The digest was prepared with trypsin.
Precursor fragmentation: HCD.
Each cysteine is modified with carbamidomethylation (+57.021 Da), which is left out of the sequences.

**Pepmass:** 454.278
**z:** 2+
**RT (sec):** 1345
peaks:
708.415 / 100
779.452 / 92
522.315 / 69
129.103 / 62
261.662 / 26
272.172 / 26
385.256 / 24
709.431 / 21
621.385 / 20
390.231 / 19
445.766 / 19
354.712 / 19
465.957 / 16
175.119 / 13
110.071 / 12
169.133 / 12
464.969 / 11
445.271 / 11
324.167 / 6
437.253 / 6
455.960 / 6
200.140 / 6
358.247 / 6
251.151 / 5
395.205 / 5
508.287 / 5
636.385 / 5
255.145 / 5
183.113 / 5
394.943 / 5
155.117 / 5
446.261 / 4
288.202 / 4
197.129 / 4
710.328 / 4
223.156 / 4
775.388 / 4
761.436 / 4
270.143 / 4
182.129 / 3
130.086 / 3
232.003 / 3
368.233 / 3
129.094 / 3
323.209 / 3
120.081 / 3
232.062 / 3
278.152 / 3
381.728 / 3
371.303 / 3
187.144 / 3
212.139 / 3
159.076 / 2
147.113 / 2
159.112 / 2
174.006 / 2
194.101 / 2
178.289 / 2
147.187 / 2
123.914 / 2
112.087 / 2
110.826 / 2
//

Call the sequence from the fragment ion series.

Precursor record: m/z 454.278 | charge 2+ | neutral mass 906.541 Da.

y series, C-terminal end first, starting from the mass of water plus a proton (19.018):
y1 175.119: +156.101 = R
y2 272.172: +97.053 = P
y3 385.256: +113.084 = L/I
y4 522.315: +137.059 = H
y5 621.385: +99.070 = V
y6 708.415: +87.030 = S
y7 779.452: +71.037 = A
Going from the last y ion to the whole peptide (MH+): 128.10 = K

Here is the b series, read from the N-terminus and starting from a proton (1.007):
b2 200.140: +199.133 = a gap that could be A + K
b 636.385: +436.245 = an unassigned stretch
Remaining mass between the last b ion and MH+ - H2O: 253.15 = a gap that could be P + R

Record: peptide KASVHLPR, matched; mass 906.540 Da, calculated. These steps cannot tell L from I.

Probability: 99%
Interpreted peaks:
mz,ion
110.071,H immonium
112.087,R-NH3 immonium
159.076,internal AS
175.119,y1
182.129,b2-H2O
183.113,b2-NH3
200.140,b2
223.156,internal HL-CO
251.151,internal HL
255.145,y2-NH3
261.662,y4^2
270.143,b3-NH3
272.172,y2
324.167,internal SVH
354.712,y6^2
368.233,b4-H2O
385.256,y3
390.231,y7^2
395.205,internal ASVH
437.253,internal SVHL
445.271,prec-H2O^2
445.766,prec-NH3^2
522.315,y4
621.385,y5
636.385,b6
708.415,y6
761.436,y7-H2O
779.452,y7